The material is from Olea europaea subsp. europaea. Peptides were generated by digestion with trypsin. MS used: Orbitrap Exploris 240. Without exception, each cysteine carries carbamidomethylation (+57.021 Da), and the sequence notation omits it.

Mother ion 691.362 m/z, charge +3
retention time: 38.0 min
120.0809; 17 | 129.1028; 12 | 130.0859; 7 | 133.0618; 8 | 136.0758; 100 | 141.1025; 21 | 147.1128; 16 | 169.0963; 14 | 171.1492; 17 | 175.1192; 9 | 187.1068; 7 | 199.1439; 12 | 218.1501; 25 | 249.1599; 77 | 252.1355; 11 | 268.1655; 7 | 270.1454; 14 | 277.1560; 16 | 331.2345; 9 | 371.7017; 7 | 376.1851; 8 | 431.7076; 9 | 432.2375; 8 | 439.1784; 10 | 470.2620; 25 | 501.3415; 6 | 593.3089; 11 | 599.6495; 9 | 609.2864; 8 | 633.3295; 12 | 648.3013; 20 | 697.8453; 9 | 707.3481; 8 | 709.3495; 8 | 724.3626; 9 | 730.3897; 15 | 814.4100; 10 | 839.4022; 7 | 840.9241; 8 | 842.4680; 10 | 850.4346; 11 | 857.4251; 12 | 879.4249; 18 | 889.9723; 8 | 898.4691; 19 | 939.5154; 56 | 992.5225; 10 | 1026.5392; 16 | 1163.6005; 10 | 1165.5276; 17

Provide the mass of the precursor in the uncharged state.
2071.064 Da = 3 × (m/z − 1.00728).

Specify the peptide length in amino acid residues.
19 amino acid residues.

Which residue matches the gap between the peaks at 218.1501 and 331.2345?
Subtraction gives 113.0844, which matches the residue mass of leucine or isoleucine (L/I) (113.0841).

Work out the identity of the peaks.
147.1128 y1, 218.1501 y2, 331.2345 y3, 501.3415 y5, 842.4680 y8, 939.5154 y9, 470.2620 y9^2, 1026.5392 y10, 1163.6005 y11, 707.3481 y13^2, 814.4100 y15^2, 898.4691 y17^2, 277.1560 b2, 129.1028 y1-H2O, 130.0859 y1-NH3, 840.9241 y16-H2O^2, 249.1599 a2, 141.1025 PA-CO internal, 169.0963 PA internal, 252.1355 PAT-H2O internal, 270.1454 PAT internal, 609.2864 PPEDVA internal, 633.3295 PATIYS internal, 136.0758 imm(Y)

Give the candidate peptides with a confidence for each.
YLPATIYSHSPPEDVALAK [confident]

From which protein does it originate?
AB hydrolase-1 domain-containing protein (OLEA9_A059030, A0A8S0R9R4), residues 156 to 174.

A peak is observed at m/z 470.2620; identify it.
You are looking at y9^2 at m/z 470.2620, which corresponds to the last 9 residues (PPEDVALAK), charge 2+.

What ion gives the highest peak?
m/z: 136.0758 | Ion: imm(Y) | Description: the immonium ion of tyrosine

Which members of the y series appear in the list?
y1, y2, y3, y5, y8, y9, y10, y11, y13, y15 and y17.